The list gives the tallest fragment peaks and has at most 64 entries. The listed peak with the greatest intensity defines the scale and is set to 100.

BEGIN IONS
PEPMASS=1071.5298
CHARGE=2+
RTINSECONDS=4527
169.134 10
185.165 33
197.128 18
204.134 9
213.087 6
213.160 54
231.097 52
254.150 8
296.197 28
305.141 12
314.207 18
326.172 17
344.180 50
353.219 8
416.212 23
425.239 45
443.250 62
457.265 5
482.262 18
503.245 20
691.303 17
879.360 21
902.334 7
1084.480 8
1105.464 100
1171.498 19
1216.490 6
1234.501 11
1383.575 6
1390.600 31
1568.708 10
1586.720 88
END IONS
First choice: VITEIPVGVEPEGMGMSPDGK
ID confidence: 0.80
Other candidates: VLTEIPVGVEPEGMGMSPDGK, 0.20
The I/L forms fit the peaks equally well.
Explained peaks for the first candidate:
PV-28 internal	169.134
a2	185.165
PV internal	197.128
y2	204.134
PD internal	213.087
b2	213.160
TE internal	231.097
PVG internal	254.150
b3-18	296.197
b3	314.207
VEP internal	326.172
ITE internal	344.180
PVGV internal	353.219
y4	416.212
b4-18	425.239
b4	443.250
ITEI internal	457.265
PVGVE internal	482.262
y5	503.245
y7	691.303
y9	879.360
y11	1105.464
y12-18	1216.490
y12	1234.501
y14	1390.600
y16-18	1568.708
y16	1586.720

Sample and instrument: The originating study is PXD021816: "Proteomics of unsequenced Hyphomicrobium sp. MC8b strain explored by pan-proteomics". The analysed material came from Hyphomicrobium sp. MC8b. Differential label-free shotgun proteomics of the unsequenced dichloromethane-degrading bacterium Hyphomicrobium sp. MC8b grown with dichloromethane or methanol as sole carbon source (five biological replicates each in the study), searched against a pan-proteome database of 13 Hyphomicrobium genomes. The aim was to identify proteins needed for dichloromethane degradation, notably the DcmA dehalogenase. Sample details: strain: MC8b; material: cells; medium: mineral minimal medium; time: exponential phase; genome: PRJEB40967. Enzyme: trypsin. For these measurements the instrument was Q Exactive HF.